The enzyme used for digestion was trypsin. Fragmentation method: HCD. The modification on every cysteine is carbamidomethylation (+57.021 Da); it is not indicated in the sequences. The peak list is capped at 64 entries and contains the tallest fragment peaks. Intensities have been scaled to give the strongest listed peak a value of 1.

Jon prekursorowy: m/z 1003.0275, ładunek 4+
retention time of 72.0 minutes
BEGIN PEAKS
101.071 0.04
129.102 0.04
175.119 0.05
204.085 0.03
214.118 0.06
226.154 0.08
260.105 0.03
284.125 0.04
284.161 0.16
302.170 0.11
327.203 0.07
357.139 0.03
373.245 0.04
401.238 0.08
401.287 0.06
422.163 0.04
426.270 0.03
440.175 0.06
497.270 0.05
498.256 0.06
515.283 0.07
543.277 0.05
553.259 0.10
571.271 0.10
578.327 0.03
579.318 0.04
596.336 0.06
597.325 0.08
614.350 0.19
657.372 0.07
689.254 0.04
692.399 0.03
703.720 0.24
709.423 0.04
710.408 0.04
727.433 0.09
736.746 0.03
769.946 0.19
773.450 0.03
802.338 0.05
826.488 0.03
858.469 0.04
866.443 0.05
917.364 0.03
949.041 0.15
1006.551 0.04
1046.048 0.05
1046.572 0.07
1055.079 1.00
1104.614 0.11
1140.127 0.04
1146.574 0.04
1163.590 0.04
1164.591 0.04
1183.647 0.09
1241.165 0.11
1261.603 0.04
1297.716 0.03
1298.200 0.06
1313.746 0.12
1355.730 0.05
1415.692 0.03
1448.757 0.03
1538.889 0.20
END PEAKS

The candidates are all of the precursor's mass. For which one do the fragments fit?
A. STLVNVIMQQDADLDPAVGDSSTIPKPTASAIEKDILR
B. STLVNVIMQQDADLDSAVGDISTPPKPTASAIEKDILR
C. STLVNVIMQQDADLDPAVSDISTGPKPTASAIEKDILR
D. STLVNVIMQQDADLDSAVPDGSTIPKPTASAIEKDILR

D fits best. How many b and y ions does each candidate match? 18 for A, 22 for B, 19 for C and 25 for D.

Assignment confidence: 99%
Annotation: Q immonium at 101.071 | y(1) at 175.119 | int(VN) at 214.118 | int(PK) at 226.154 | int(MQ) at 260.105 | b(3)-H2O at 284.161 | b(3) at 302.170 | int(LVN) at 327.203 | int(PDGS) at 357.139 | a(4) at 373.245 | b(4) at 401.238 | y(3) at 401.287 | int(LVNV) at 426.270 | b(5)-H2O at 497.270 | b(5)-NH3 at 498.256 | b(5) at 515.283 | int(PDGSTI) at 571.271 | b(6)-H2O at 596.336 | b(6)-NH3 at 597.325 | b(6) at 614.350 | y(12)++ at 657.372 | y(20)+++ at 703.720 | b(7)-H2O at 709.423 | b(7)-NH3 at 710.408 | b(7) at 727.433 | y(21)+++ at 736.746 | y(14)++ at 769.946 | y(6) at 773.450 | y(15)++ at 826.488 | b(8) at 858.469 | y(18)++ at 949.041 | y(19)++ at 1006.551 | y(20)-NH3++ at 1046.572 | y(20)++ at 1055.079 | y(21)++ at 1104.614 | y(22)++ at 1140.127 | y(23)++ at 1183.647 | y(24)++ at 1241.165 | y(25)++ at 1297.716 | y(12) at 1313.746 | b(13) at 1415.692 | y(14) at 1538.889